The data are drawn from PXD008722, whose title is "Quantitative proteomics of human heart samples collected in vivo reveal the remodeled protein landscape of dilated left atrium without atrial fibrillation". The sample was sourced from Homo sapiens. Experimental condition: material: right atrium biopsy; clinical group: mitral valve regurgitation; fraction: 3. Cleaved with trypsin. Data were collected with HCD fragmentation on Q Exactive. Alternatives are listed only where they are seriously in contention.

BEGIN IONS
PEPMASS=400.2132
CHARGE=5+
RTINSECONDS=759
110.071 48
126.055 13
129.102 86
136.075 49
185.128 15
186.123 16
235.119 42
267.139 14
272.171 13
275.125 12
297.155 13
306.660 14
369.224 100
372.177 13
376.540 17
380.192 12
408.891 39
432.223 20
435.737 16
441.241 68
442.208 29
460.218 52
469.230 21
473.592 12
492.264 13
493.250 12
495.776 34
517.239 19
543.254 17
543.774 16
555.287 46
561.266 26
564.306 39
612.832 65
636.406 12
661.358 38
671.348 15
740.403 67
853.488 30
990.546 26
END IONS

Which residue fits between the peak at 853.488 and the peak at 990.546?
The interval measures 137.058 and matches histidine (H), residue mass 137.059.

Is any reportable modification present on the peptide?
Negative.

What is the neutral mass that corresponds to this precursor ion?
The neutral mass is 1996.030 Da, from (m/z − 1.00728) × 5.

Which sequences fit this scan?
EGKYTPPPHHIGKGEPRP
Confidence: confident

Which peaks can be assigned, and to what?
110.071  immonium H
136.075  immonium Y
186.123  int(GK)
235.119  int(PH)
272.171  y2
275.125  int(HH)
297.155  b3-H2O
369.224  y3
372.177  int(PHH)
376.540  y10(3+)
408.891  y11(3+)
441.241  y12(3+)
460.218  b4-H2O
469.230  int(PPHH)
473.592  y13(3+)
495.776  y9(2+)
555.287  y5
561.266  b5-H2O
564.306  y10(2+)
612.832  y11(2+)
661.358  y12(2+)
740.403  y7
853.488  y8
990.546  y9